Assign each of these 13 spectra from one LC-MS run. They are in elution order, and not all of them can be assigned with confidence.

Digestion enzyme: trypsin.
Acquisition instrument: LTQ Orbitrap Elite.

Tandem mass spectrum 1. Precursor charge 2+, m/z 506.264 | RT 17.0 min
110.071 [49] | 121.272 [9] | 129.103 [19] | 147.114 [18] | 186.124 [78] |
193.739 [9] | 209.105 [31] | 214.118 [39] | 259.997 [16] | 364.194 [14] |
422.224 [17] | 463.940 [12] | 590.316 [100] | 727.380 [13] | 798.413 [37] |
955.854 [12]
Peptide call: NVAHPASSTK, probability 85% or other, probability 15%
Fragment assignments: {"y1 +K": 147.114, "y4 +SST": 422.224, "y7 +HPA": 727.380, "y7^2+": 364.194, "y8 +A": 798.413, "b2 +NV": 214.118, "b6": 590.316, "y1-18": 129.103, "a2": 186.124, "int. AH": 209.105, "imm H": 110.071}

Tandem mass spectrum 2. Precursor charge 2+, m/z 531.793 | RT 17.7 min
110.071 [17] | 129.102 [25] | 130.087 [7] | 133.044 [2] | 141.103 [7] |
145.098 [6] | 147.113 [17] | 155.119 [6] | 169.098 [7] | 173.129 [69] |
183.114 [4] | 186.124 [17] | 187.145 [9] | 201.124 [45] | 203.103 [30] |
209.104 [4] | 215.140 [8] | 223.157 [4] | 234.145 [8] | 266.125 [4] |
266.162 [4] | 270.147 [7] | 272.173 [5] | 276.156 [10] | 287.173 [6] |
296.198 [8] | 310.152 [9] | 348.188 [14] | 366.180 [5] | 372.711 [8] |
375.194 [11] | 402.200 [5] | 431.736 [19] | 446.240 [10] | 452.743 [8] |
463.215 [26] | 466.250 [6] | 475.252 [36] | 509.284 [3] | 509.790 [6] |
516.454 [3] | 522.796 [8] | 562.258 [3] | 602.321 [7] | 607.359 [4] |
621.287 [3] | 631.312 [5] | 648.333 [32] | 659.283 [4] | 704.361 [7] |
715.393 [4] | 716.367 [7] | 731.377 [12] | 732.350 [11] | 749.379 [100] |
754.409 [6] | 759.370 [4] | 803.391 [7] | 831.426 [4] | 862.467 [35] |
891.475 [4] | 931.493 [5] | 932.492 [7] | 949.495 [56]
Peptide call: LSITK(+57.02)DNSK, probability 35% or ISITK(+57.02)DNSK, probability 35% or other, probability 30%
Fragment assignments under the best match: {"y1 +K": 147.113, "y2 +S": 234.145, "y3 +N": 348.188, "y4 +D": 463.215, "y5 +K(+57.02)": 648.333, "y6 +T": 749.379, "y6^2+": 375.194, "y7 +I": 862.467, "y7^2+": 431.736, "y8 +S": 949.495, "y8^2+": 475.252, "b2 +LS": 201.124, "b6": 715.393, "y1-18": 129.102, "y1-17": 130.087, "y5-17": 631.312, "y6-17": 732.350, "y8-18": 931.493, "y8-18^2+": 466.250, "b2-18": 183.114, "b3-18": 296.198, "a2": 173.129, "int. IT-28": 187.145, "int. IT": 215.140, "int. TK(+57.02)": 287.173, "int. TK(+57.02)D": 402.200}

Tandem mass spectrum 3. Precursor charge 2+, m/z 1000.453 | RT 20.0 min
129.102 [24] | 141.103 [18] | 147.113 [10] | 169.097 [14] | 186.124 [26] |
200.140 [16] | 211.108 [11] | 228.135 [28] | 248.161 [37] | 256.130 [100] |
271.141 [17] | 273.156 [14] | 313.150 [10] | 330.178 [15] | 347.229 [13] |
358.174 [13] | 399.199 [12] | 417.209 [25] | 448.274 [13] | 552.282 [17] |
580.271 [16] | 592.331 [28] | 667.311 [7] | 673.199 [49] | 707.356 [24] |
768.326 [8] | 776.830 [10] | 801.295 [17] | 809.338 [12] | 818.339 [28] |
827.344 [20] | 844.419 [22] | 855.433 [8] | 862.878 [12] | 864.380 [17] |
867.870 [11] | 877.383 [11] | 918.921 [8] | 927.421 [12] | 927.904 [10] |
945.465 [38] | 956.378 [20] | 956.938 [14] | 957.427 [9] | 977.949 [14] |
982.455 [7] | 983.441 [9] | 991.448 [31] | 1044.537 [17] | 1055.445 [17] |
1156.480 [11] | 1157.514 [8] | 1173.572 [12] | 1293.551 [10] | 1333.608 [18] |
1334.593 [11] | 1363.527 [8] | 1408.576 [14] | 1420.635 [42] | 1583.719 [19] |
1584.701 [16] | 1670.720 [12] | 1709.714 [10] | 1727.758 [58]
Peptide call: no confident match

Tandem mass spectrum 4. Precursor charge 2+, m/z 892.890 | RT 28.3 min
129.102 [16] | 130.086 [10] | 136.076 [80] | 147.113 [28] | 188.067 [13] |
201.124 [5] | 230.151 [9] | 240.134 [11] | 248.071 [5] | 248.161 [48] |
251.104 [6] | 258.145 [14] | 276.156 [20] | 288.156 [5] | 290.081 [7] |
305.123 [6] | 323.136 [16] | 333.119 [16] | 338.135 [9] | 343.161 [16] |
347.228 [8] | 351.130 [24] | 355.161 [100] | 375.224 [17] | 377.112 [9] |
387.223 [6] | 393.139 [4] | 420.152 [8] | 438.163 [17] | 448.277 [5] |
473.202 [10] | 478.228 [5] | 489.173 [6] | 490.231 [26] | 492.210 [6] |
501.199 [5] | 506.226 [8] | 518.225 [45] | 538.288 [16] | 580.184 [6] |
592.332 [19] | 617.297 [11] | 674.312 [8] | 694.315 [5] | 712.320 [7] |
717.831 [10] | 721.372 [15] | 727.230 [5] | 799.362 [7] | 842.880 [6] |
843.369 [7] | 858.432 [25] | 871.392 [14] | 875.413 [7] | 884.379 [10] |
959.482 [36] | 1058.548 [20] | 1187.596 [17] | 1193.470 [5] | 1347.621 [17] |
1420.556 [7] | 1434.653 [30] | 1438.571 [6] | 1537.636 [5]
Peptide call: (+43.01)-GSYSC(+57.02)EVTHEGSTVTK, probability 85% or other, probability 15%
Fragment assignments: {"y1 +K": 147.113, "y2 +T": 248.161, "y3 +V": 347.228, "y4 +T": 448.277, "y6 +GS": 592.332, "y7 +E": 721.372, "y8 +H": 858.432, "y9 +T": 959.482, "y10 +V": 1058.548, "y11 +E": 1187.596, "y12 +C(+57.02)": 1347.621, "y12^2+": 674.312, "y13 +S": 1434.653, "y13^2+": 717.831, "y14^2+ +Y": 799.362, "y15^2+ +S": 842.880, "b2 +(+43.01)-GS": 188.067, "b3 +Y": 351.130, "b4 +S": 438.163, "b6 +C(+57.02)E": 727.230, "b14": 1537.636, "y1-18": 129.102, "y1-17": 130.086, "y2-18": 230.151, "b3-18": 333.119, "b4-18": 420.152, "b5-18": 580.184, "b13-18": 1420.556, "a3": 323.136, "precursor-17^2+": 884.379, "int. VT": 201.124, "int. SC(+57.02)": 248.071, "int. SY": 251.104, "int. STV": 288.156, "int. C(+57.02)E": 290.081, "int. SYS": 338.135, "int. SC(+57.02)E": 377.112, "imm Y": 136.076}

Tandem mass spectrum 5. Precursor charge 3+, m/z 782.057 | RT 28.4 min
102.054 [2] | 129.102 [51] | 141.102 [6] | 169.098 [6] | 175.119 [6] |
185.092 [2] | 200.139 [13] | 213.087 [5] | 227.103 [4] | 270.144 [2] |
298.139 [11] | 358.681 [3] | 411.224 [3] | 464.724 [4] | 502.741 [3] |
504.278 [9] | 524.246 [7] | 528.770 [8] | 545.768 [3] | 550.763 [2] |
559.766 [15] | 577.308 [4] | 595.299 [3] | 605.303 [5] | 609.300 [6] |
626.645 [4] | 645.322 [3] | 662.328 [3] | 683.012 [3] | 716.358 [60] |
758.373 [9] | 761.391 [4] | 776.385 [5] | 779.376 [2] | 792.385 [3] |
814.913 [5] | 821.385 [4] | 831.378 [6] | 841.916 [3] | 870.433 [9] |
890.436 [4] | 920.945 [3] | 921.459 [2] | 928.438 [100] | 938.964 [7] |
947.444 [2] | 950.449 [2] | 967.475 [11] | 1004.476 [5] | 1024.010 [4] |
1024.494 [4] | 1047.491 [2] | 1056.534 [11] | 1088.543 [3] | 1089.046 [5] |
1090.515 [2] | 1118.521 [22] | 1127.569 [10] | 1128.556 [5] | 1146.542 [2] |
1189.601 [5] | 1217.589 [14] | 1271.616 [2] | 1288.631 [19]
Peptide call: APELGHGVEGGNVAKPDPDVTER, probability 75% or other, probability 25%
Fragment assignments: {"y1 +R": 175.119, "y4 +VTE": 504.278, "y6 +PD": 716.358, "y6^2+": 358.681, "y7 +D": 831.378, "y8 +P": 928.438, "y8^2+": 464.724, "y9 +K": 1056.534, "y9^2+": 528.770, "y10 +A": 1127.569, "y15^2+": 792.385, "y16^2+ +V": 841.916, "y17^2+ +G": 870.433, "y18^2+ +H": 938.964, "y19^2+ +G": 967.475, "y20^2+ +L": 1024.010, "y20^3+": 683.012, "y21^2+ +E": 1088.543, "y22^3+ +P": 758.373, "b2 +AP": 169.098, "b3 +E": 298.139, "b4 +L": 411.224, "b6 +GH": 605.303, "b7 +G": 662.328, "b8 +V": 761.391, "b9 +E": 890.436, "b10 +G": 947.444, "b11 +G": 1004.476, "b11^2+": 502.741, "b12 +N": 1118.521, "b12^2+": 559.766, "b13 +V": 1217.589, "b13^2+": 609.300, "b14 +A": 1288.631, "b17^2+ +KPD": 814.913, "b19^2+ +PD": 920.945, "y22-17^2+": 1128.556, "b12-18^2+": 550.763, "b14-17": 1271.616, "a2": 141.102, "a3": 270.144, "a6": 577.308, "a13": 1189.601, "precursor-17^3+": 776.385, "int. PD-28": 185.092, "int. AK": 200.139, "int. PD": 213.087, "int. PE": 227.103, "imm E": 102.054, "y21^2+ M+1": 1089.046}

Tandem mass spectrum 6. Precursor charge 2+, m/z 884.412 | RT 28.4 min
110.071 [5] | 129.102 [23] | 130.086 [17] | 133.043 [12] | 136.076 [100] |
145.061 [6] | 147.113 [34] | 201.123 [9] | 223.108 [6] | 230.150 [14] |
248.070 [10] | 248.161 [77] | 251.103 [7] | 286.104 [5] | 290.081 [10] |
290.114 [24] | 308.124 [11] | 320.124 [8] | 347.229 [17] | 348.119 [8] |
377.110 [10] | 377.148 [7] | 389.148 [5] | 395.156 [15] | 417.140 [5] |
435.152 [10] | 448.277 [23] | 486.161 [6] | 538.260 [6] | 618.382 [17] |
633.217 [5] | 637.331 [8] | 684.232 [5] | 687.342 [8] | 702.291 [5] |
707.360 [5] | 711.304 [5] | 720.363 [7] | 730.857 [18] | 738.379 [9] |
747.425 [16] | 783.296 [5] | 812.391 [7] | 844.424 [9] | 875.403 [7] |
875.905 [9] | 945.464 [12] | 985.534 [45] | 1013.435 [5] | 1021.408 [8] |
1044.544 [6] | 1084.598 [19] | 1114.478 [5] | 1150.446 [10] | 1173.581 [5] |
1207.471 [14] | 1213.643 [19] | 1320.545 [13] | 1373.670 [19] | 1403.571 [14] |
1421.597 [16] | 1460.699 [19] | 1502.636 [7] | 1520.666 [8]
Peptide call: GSYSC(+57.02)EVTHEGLTVTK, probability 75% or other, probability 25%
Fragment assignments: {"y1 +K": 147.113, "y2 +T": 248.161, "y3 +V": 347.229, "y4 +T": 448.277, "y6 +GL": 618.382, "y7 +E": 747.425, "y9 +TH": 985.534, "y10 +V": 1084.598, "y11 +E": 1213.643, "y12 +C(+57.02)": 1373.670, "y12^2+": 687.342, "y13 +S": 1460.699, "y13^2+": 730.857, "y14^2+ +Y": 812.391, "b2 +GS": 145.061, "b3 +Y": 308.124, "b4 +S": 395.156, "b6 +C(+57.02)E": 684.232, "b7 +V": 783.296, "b9 +TH": 1021.408, "b10 +E": 1150.446, "b11 +G": 1207.471, "b12 +L": 1320.545, "b13 +T": 1421.597, "b13^2+": 711.304, "b14 +V": 1520.666, "y1-18": 129.102, "y1-17": 130.086, "y2-18": 230.150, "b3-18": 290.114, "b4-18": 377.148, "b13-18^2+": 702.291, "precursor-18^2+": 875.403, "precursor-17^2+": 875.905, "int. VT": 201.123, "int. SY-28": 223.108, "int. SC(+57.02)": 248.070, "int. SY": 251.103, "int. C(+57.02)E": 290.081, "int. SC(+57.02)E": 377.110, "int. C(+57.02)EV": 389.148, "imm H": 110.071, "imm C(cam)": 133.043, "imm Y": 136.076}

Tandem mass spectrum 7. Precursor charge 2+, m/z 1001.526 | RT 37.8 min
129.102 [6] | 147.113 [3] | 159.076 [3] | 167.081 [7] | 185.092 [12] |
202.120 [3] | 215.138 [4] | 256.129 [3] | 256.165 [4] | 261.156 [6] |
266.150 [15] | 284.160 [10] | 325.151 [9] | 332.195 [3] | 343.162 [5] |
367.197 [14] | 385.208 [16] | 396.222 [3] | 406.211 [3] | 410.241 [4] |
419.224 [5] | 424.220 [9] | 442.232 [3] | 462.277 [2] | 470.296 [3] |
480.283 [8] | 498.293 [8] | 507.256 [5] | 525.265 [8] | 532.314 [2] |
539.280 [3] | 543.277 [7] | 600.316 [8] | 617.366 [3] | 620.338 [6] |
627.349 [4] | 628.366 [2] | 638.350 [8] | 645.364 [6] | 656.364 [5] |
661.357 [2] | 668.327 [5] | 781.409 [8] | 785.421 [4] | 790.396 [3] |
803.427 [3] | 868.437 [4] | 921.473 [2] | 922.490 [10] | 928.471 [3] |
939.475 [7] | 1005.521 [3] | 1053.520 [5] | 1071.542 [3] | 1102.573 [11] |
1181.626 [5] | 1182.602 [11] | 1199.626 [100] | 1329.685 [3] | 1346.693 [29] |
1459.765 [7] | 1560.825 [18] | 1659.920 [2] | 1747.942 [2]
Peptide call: SPASVTLFPPSKEELSANK, probability 75% or other, probability 25%
Fragment assignments: {"y1 +K": 147.113, "y2 +N": 261.156, "y3 +A": 332.195, "y4 +S": 419.224, "y5 +L": 532.314, "y6 +E": 661.357, "y7 +E": 790.396, "y9 +SK": 1005.521, "y10 +P": 1102.573, "y11 +P": 1199.626, "y11^2+": 600.316, "y12 +F": 1346.693, "y13 +L": 1459.765, "y14 +T": 1560.825, "b2 +SP": 185.092, "b3 +A": 256.129, "b4 +S": 343.162, "b5 +V": 442.232, "b6 +T": 543.277, "b7 +L": 656.364, "b8 +F": 803.427, "b18^2+": 928.471, "y1-18": 129.102, "y11-18": 1181.626, "y11-17": 1182.602, "b2-18": 167.081, "b4-18": 325.151, "b5-18": 424.220, "b6-18": 525.265, "b7-18": 638.350, "b8-18": 785.421, "a7": 628.366, "int. AS": 159.076, "int. TL": 215.138, "int. PPSK": 410.241, "int. PPSKE": 539.280, "int. PPSKEE": 668.327}

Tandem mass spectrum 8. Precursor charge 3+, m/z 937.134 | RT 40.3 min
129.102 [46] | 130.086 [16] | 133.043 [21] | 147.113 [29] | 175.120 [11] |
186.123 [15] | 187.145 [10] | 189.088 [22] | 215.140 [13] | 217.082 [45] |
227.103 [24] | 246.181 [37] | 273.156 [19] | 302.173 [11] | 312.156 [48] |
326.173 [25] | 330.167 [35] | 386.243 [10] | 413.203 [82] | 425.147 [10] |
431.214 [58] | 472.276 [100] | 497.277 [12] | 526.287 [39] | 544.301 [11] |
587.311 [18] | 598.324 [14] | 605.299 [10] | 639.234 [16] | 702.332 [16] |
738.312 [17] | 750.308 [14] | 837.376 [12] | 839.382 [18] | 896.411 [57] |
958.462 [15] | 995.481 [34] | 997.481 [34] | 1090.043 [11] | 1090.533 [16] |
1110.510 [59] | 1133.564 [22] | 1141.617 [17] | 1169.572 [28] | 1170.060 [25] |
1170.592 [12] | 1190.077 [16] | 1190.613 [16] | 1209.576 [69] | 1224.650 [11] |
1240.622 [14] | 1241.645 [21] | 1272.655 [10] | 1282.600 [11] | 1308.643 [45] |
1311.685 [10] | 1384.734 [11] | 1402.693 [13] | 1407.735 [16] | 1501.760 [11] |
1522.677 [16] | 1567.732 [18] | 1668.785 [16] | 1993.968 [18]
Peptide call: DTLTISGKPEVTC(+57.02)VVVDVGHDDPEVK, probability 75% or other, probability 25%
Fragment assignments: {"y1 +K": 147.113, "y2 +V": 246.181, "y4 +PE": 472.276, "y5 +D": 587.311, "y6 +D": 702.332, "y7 +H": 839.382, "y8 +G": 896.411, "y9 +V": 995.481, "y10 +D": 1110.510, "y11 +V": 1209.576, "y11^2+": 605.299, "y12 +V": 1308.643, "y14 +C(+57.02)V": 1567.732, "y15 +T": 1668.785, "y18 +PEV": 1993.968, "y18^2+": 997.481, "y20^2+ +GK": 1090.043, "y21^2+ +S": 1133.564, "y23^2+ +TI": 1240.622, "b2 +DT": 217.082, "b3 +L": 330.167, "b4 +T": 431.214, "b5 +I": 544.301, "b11": 1141.617, "b13 +TC(+57.02)": 1402.693, "b14 +V": 1501.760, "b22^2+": 1169.572, "b24^2+ +PE": 1282.600, "y1-18": 129.102, "y1-17": 130.086, "b3-18": 312.156, "b4-18": 413.203, "b5-18": 526.287, "b12-18": 1224.650, "a2": 189.088, "a3": 302.173, "int. GK": 186.123, "int. TL-28": 187.145, "int. TL": 215.140, "int. PE": 227.103, "int. SGK": 273.156, "int. PEV": 326.173, "int. ISGK": 386.243, "imm C(cam)": 133.043}

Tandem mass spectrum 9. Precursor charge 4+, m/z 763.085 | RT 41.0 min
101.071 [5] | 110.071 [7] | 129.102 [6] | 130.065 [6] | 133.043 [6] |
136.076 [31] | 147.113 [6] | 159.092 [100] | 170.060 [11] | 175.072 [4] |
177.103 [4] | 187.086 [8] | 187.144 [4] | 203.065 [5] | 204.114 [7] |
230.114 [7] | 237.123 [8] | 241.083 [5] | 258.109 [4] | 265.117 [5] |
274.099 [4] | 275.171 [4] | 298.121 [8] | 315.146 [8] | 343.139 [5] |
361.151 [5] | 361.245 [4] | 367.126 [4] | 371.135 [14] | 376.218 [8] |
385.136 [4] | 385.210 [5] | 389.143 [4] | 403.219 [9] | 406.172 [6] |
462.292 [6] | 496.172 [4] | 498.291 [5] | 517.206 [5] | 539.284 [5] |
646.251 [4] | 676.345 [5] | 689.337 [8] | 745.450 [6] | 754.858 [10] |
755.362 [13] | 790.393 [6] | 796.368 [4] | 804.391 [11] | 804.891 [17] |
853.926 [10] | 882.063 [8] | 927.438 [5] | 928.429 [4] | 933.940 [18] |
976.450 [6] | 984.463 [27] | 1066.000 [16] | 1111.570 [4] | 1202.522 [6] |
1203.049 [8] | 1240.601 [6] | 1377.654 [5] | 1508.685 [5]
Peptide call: N(+0.98)SWQEGDTYTC(+57.02)VVMHEALHNHYTQK, probability 98%
Fragment assignments: {"y1 +K": 147.113, "y2 +Q": 275.171, "y3 +T": 376.218, "y4 +Y": 539.284, "y5 +H": 676.345, "y6 +N": 790.393, "y7 +H": 927.438, "y9 +AL": 1111.570, "y10 +E": 1240.601, "y11 +H": 1377.654, "y11^2+": 689.337, "y12 +M": 1508.685, "y12^2+": 754.858, "y13^2+ +V": 804.391, "y14^2+ +V": 853.926, "y15^2+ +C(+57.02)": 933.940, "y16^2+ +T": 984.463, "y17^2+ +Y": 1066.000, "y20^2+ +GDT": 1202.522, "b2 +N(+0.98)S": 203.065, "b3 +W": 389.143, "b4 +Q": 517.206, "b5 +E": 646.251, "y1-18": 129.102, "b3-18": 371.135, "a2": 175.072, "a3": 361.151, "int. TQ": 230.114, "int. TY-28": 237.123, "int. QE": 258.109, "int. TY": 265.117, "int. WQ": 315.146, "imm Q": 101.071, "imm H": 110.071, "imm C(cam)": 133.043, "imm Y": 136.076, "imm W": 159.092, "y12^2+ M+1": 755.362, "y13^2+ M+1": 804.891}

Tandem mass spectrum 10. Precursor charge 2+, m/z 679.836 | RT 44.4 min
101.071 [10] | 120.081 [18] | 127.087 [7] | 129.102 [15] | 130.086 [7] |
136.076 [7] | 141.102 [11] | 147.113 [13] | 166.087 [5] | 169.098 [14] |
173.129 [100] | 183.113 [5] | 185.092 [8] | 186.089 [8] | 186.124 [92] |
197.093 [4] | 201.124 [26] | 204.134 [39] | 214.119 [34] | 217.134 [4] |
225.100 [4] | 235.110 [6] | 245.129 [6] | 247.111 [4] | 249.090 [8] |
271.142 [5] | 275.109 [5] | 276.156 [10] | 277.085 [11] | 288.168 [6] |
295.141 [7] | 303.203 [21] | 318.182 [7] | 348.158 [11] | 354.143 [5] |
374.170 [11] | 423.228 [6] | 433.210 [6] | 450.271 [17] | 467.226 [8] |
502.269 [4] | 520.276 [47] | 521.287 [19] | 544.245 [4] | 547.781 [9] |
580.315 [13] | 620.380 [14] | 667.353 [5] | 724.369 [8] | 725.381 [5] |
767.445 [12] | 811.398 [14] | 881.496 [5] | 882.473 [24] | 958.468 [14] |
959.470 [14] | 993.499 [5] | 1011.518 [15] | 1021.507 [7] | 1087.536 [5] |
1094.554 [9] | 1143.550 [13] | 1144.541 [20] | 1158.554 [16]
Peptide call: TVM(+15.99)EN(+0.98)FVAFVGK, probability 99%
Fragment assignments: {"y1 +K": 147.113, "y2 +G": 204.134, "y3 +V": 303.203, "y4 +F": 450.271, "y6 +VA": 620.380, "y7 +F": 767.445, "y8 +N(+0.98)": 882.473, "y9 +E": 1011.518, "y10 +M(+15.99)": 1158.554, "b2 +TV": 201.124, "b3 +M(+15.99)": 348.158, "y1-18": 129.102, "y1-17": 130.086, "y2-18": 186.124, "y9-18": 993.499, "y10-64": 1094.554, "b2-18": 183.113, "a2": 173.129, "int. FVA": 318.182, "int. N(+0.98)FVA": 433.210, "imm F": 120.081}

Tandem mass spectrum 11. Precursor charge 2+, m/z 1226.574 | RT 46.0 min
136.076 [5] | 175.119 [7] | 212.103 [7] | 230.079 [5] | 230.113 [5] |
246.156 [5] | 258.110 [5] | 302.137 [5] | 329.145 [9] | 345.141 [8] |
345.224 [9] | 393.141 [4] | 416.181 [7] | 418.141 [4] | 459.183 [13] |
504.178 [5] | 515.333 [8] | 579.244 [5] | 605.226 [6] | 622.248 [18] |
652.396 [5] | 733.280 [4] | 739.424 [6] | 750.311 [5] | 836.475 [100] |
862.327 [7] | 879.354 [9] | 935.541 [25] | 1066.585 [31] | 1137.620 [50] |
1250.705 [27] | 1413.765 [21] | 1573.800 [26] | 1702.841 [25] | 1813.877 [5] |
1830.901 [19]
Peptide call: (+43.01)-SVDNYQEC(+57.02)YLAMVPSHAVVAR, probability 90%
Fragment assignments: {"y1 +R": 175.119, "y2 +A": 246.156, "y3 +V": 345.224, "y5 +AV": 515.333, "y6 +H": 652.396, "y7 +S": 739.424, "y8 +P": 836.475, "y9 +V": 935.541, "y10 +M": 1066.585, "y11 +A": 1137.620, "y12 +L": 1250.705, "y13 +Y": 1413.765, "y14 +C(+57.02)": 1573.800, "y15 +E": 1702.841, "y16 +Q": 1830.901, "b2 +(+43.01)-SV": 230.113, "b3 +D": 345.141, "b4 +N": 459.183, "b5 +Y": 622.248, "b6 +Q": 750.311, "b7 +E": 879.354, "y16-17": 1813.877, "b2-18": 212.103, "b5-17": 605.226, "b6-17": 733.280, "b7-17": 862.327, "int. DN": 230.079, "int. QE": 258.110, "int. VDN": 329.145, "int. DNY": 393.141, "int. QEC(+57.02)": 418.141, "imm Y": 136.076}

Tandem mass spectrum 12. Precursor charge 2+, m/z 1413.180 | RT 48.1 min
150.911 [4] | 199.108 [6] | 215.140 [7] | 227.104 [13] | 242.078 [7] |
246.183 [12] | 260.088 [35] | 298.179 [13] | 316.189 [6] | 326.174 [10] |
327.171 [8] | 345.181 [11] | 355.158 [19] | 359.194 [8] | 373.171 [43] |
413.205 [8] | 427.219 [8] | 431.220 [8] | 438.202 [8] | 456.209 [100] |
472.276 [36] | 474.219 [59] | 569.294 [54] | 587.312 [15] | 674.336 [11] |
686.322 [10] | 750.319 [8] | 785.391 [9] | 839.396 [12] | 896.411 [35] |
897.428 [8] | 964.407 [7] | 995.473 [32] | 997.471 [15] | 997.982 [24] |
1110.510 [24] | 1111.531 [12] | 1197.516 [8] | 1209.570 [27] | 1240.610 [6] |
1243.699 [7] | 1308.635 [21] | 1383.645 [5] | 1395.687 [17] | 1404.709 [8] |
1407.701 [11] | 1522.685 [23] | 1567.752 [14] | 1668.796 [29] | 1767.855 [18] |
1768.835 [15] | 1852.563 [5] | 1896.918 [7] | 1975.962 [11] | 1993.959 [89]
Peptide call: (+43.01)-DTLTISGTPEVTC(+57.02)VVVDVGHDDPEVK, probability 90%
Fragment assignments: {"y2 +VK": 246.183, "y4 +PE": 472.276, "y7 +HDD": 839.396, "y8 +G": 896.411, "y9 +V": 995.473, "y10 +D": 1110.510, "y11 +V": 1209.570, "y12 +V": 1308.635, "y13 +V": 1407.701, "y14 +C(+57.02)": 1567.752, "y15 +T": 1668.796, "y16 +V": 1767.855, "y17 +E": 1896.918, "y18 +P": 1993.959, "y18^2+": 997.471, "b2 +(+43.01)-DT": 260.088, "b3 +L": 373.171, "b4 +T": 474.219, "b5 +I": 587.312, "b6 +S": 674.336, "y18-18": 1975.962, "y21-17^2+": 1111.531, "b2-18": 242.078, "b3-18": 355.158, "b4-18": 456.209, "b5-18": 569.294, "b12-18": 1240.610, "a3": 345.181, "int. TP": 199.108, "int. TL": 215.140, "int. PE": 227.104, "int. TLT-18": 298.179, "int. TLT": 316.189, "int. PEV": 326.174, "int. TISG": 359.194, "int. TPEV": 427.219, "int. PEVTC(+57.02)V": 686.322}

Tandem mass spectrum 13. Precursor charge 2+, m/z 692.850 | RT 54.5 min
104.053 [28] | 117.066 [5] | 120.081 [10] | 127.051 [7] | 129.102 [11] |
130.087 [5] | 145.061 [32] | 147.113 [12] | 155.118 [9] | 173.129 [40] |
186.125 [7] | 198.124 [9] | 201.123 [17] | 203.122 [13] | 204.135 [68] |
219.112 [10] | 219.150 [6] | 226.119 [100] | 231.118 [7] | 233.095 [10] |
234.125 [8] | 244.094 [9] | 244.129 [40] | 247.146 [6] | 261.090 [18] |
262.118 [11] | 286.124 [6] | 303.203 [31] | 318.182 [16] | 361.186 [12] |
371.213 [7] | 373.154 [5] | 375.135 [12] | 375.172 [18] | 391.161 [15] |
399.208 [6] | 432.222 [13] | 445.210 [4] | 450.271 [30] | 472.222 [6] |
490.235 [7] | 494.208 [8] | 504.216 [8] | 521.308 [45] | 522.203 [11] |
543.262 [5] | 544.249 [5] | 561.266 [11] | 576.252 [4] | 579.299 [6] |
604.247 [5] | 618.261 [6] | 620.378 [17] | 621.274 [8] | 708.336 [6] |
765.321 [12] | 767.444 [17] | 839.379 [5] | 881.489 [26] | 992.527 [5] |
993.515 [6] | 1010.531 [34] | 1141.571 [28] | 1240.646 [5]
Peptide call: (+43.01)-TVMENFVAFVGK, probability 90%
Fragment assignments: {"y1 +K": 147.113, "y2 +G": 204.135, "y3 +V": 303.203, "y4 +F": 450.271, "y5 +A": 521.308, "y6 +V": 620.378, "y7 +F": 767.444, "y8 +N": 881.489, "y9 +E": 1010.531, "y10 +M": 1141.571, "y11 +V": 1240.646, "b1 +(+43.01)-T": 145.061, "b2 +V": 244.129, "b3 +M": 375.172, "b4 +E": 504.216, "b5 +N": 618.261, "b6 +F": 765.321, "y1-18": 129.102, "y1-17": 130.087, "y2-18": 186.125, "y9-18": 992.527, "b2-18": 226.119, "a1": 117.066, "int. VM-28": 203.122, "int. AF": 219.112, "int. FV-28": 219.150, "int. VM": 231.118, "int. ME-28": 233.095, "int. NF-28": 234.125, "int. EN": 244.094, "int. FV": 247.146, "int. ME": 261.090, "int. NF": 262.118, "int. FVA": 318.182, "int. NFV": 361.186, "int. ENF-18": 373.154, "int. MEN": 375.135, "int. ENF": 391.161, "int. NFVA": 432.222, "int. MENF": 522.203, "imm M": 104.053, "imm F": 120.081}